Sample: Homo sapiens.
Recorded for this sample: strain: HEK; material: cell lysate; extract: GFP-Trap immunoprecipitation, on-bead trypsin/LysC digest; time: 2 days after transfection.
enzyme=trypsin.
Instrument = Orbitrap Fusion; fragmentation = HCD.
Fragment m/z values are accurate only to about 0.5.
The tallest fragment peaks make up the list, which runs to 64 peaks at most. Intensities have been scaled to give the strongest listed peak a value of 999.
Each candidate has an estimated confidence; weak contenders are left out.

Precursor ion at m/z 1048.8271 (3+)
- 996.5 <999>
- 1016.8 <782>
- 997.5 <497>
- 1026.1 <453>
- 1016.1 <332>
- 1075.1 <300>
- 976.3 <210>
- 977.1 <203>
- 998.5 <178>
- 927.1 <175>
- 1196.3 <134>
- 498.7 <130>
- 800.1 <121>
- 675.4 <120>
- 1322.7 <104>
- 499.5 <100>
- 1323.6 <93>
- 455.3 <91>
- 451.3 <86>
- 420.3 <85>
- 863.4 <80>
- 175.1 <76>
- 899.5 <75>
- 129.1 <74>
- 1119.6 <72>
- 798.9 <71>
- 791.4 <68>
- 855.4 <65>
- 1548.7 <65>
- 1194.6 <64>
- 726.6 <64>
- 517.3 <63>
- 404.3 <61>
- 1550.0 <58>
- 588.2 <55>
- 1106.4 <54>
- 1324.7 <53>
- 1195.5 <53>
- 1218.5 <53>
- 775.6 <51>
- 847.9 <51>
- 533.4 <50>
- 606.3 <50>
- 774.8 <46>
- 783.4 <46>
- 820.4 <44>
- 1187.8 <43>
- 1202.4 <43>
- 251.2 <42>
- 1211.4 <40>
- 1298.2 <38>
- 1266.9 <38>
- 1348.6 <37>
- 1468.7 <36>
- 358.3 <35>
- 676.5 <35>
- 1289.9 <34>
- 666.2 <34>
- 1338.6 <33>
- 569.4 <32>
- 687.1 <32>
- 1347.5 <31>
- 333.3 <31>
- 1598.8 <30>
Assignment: no peptide assigned
Observed mass: 3143.459 Da